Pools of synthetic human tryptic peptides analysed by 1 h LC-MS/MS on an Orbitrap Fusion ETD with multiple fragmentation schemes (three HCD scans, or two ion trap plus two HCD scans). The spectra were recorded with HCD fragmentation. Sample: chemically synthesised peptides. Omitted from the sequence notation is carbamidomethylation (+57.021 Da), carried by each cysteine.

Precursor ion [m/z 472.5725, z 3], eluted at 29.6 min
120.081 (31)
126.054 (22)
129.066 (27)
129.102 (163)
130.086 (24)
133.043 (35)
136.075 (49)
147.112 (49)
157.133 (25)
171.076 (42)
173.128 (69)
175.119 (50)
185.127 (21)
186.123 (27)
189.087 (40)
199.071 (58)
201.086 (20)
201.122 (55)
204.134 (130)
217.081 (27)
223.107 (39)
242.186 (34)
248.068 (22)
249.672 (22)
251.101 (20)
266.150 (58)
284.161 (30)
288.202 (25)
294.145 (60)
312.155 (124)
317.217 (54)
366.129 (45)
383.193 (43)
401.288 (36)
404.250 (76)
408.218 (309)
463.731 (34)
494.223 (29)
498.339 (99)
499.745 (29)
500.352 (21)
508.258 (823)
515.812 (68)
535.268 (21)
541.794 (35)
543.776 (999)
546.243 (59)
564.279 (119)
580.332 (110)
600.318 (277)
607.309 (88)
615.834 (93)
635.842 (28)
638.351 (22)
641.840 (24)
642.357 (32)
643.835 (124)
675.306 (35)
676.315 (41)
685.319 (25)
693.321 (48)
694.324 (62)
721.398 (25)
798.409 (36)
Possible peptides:
  ESLAAELRGCGPR (confidence 99%)
Error: -2.1 ppm | Share of listed intensity explained: 61% | Cleavages seen: 7 of 12 | Order not shown by the fragments: A5-E6, L7-R8, G9-P12
Interpreted peaks: 543.78 y10^2, 508.26 y9^2, 408.22 y7^2, 600.32 y11^2, 643.84 y12^2, 312.16 b3-H2O, 173.13 internal SL-CO, 546.24 y5, 199.07 b2-H2O, 201.12 internal SL, 175.12 y1, 383.19 b4-H2O, 189.09 a2, 798.41 y7-NH3, 133.04 immonium C(cam), 463.73 y8-H2O^2, 499.75 y9-NH3^2, 217.08 b2, 685.32 y6-NH3, 157.13 internal LA-CO, 185.13 internal LA, 201.09 internal AE